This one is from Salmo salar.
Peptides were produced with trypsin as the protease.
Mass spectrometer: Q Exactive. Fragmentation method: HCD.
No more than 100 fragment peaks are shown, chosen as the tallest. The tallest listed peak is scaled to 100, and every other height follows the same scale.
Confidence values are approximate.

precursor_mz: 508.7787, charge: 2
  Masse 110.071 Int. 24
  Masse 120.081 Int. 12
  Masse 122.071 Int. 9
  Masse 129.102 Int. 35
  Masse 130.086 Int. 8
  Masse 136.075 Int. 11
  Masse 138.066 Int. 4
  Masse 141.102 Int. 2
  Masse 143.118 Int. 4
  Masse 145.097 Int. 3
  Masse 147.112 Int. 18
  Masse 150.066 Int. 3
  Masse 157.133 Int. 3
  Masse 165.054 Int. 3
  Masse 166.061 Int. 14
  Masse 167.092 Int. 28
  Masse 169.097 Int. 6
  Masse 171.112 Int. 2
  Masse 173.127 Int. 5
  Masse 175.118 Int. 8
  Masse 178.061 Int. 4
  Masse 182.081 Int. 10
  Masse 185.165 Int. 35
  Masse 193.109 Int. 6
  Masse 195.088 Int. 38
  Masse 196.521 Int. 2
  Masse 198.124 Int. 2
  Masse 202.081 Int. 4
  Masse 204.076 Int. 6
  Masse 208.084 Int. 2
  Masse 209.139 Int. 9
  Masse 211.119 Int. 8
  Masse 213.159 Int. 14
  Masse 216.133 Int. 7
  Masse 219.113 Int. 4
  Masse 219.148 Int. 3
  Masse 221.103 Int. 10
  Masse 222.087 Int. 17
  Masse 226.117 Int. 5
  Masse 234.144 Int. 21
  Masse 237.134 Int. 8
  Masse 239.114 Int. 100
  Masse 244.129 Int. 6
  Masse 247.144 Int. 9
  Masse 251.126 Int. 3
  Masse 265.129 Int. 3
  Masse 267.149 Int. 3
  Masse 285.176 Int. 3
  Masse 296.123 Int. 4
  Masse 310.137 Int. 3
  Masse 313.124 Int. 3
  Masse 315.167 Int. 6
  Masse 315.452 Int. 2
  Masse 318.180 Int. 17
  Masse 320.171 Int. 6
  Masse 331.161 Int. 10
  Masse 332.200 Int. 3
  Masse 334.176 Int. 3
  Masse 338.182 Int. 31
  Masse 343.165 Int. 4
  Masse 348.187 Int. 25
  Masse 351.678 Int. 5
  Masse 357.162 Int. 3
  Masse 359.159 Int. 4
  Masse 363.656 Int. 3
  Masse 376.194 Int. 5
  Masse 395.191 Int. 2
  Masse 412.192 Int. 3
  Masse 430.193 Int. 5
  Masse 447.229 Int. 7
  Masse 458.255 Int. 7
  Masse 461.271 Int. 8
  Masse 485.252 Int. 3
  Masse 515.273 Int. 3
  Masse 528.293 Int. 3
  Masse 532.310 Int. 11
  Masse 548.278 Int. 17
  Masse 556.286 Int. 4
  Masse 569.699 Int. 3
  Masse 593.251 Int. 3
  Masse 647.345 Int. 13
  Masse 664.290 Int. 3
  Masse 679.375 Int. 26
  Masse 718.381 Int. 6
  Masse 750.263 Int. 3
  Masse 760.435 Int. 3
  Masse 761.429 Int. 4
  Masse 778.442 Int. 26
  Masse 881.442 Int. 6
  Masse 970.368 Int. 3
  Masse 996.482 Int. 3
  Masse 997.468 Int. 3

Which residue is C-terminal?
Residue: lysine (K).

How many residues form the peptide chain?
A total of 9 residues.

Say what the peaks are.
- 110.071: Imm-H
- 120.081: Imm-F
- 129.102: y1-H2O
- 130.086: y1-NH3
- 147.112: y1
- 202.081: internal NS
- 209.139: internal HV-CO
- 211.119: a2
- 216.133: y2-H2O
- 219.113: internal FA
- 219.148: internal VF-CO
- 221.103: b2-H2O
- 234.144: y2
- 237.134: internal HV
- 239.114: b2
- 247.144: internal VF
- 315.167: internal INS
- 318.180: internal VFA
- 320.171: b3-H2O
- 331.161: y3-NH3
- 338.182: b3
- 348.187: y3
- 458.255: y8²⁺
- 461.271: y4
- 485.252: b4
- 528.293: a5
- 532.310: y5
- 556.286: b5
- 679.375: y6
- 760.435: y7-H2O
- 778.442: y7

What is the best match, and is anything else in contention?
THVFAINSK
Estimated probability: 99%
Alternative assignments: nothing close

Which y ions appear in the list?
y1, y2, y3, y4, y5, y6, y7 and y8.

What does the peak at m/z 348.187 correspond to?
Identity of m/z 348.187: y3 - the last 3 residues (NSK), charge 1+.